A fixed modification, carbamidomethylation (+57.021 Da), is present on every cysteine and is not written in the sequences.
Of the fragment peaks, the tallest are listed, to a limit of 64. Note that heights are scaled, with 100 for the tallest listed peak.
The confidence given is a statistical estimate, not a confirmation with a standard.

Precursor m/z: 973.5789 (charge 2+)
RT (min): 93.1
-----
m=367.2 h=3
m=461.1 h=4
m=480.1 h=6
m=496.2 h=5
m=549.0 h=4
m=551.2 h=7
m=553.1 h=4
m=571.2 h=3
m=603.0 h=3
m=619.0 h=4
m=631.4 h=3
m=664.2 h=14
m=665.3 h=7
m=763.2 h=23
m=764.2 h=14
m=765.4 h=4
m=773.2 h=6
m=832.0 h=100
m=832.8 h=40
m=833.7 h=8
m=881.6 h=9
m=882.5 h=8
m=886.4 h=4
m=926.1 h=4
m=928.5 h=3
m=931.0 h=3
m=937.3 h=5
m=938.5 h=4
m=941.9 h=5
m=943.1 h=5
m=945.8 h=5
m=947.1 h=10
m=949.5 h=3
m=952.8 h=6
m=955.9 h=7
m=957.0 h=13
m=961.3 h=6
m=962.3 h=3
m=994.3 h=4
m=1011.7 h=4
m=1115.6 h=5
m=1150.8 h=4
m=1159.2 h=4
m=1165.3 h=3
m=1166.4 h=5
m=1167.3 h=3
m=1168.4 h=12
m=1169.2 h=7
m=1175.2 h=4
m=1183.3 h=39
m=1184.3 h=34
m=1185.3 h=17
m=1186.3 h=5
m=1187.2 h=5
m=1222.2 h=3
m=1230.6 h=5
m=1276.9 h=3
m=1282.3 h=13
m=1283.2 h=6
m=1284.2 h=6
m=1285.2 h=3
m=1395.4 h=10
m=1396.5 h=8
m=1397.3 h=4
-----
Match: LAVPGILVPEALGLGNWVK - likely, 65%; or LAVPGIIVPEALGLGNWVK - unlikely, 30%
The sequence fits with Ile and with Leu.
Peak assignments (top candidate): 603.0 -> y5+, 773.2 -> y7+ +GL, 886.4 -> y8+ +L, 1183.3 -> y11+ +PEA, 1282.3 -> y12+ +V, 1395.4 -> y13+ +L, 832.0 -> y16++ +PGI, 881.6 -> y17++ +V, 551.2 -> b6+, 664.2 -> b7+ +L, 763.2 -> b8+ +V, 1230.6 -> b13+, 1165.3 -> y11-H2O+, 1166.4 -> y11-NH3+, 961.3 -> a10+, 665.3 -> b7+ isotope, 764.2 -> b8+ isotope, 1167.3 -> y11-NH3+ isotope, 1184.3 -> y11+ isotope, 1283.2 -> y12+ isotope, 1396.5 -> y13+ isotope

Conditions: Digestion: trypsin. Frag. method: CID. MS2 resolution: low (0.5 m/z tolerance).